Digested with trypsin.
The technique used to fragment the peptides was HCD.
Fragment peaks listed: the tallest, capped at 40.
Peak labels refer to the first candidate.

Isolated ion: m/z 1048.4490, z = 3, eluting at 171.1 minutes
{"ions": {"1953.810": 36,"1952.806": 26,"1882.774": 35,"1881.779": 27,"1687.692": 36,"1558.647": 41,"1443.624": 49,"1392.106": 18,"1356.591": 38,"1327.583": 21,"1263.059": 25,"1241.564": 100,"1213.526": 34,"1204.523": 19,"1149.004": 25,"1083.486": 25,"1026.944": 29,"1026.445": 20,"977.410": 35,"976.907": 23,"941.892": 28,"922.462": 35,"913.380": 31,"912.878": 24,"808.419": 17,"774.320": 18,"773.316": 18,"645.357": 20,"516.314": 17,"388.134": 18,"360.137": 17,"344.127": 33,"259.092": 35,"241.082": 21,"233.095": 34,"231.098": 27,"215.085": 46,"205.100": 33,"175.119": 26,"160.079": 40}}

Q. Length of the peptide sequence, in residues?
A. The peptide is 27 residues long.

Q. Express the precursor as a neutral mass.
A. In daltons, 3142.325, from (m/z − 1.00728) × 3.

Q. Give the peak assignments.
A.
175.119 → y1 +R
516.314 → y4 +ELV
645.357 → y5 +E
808.419 → y6 +Y
922.462 → y7 +N
1241.564 → y10 +GC(mmts)I
1356.591 → y11 +N(deam)
1443.624 → y12 +S
1558.647 → y13 +D
1687.692 → y14 +E
912.878 → y15 2+ +H
1881.779 → y16 +G
1952.806 → y17 +A
976.907 → y17 2+
1026.445 → y18 2+ +V
233.095 → b2 +MT
1204.523 → y21-NH3 2+
215.085 → b2-H2O
344.127 → b3-H2O
205.100 → a2
231.098 → int(TE)
241.082 → int(EE-H2O)
259.092 → int(EE)
360.137 → int(TEE)
388.134 → int(EEE)
913.380 → y15 2+ M+1
977.410 → y17 2+ M+1
1026.944 → y18 2+ M+1
1882.774 → y16 M+1
1953.810 → y17 M+1

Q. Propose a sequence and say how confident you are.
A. MTEEEVEMLVAGHEDSN(deam)GC(mmts)INYEELVR (0.99)

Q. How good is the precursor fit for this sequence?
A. The calculated value is m/z 1048.4486, and the resulting error is +0.4 ppm.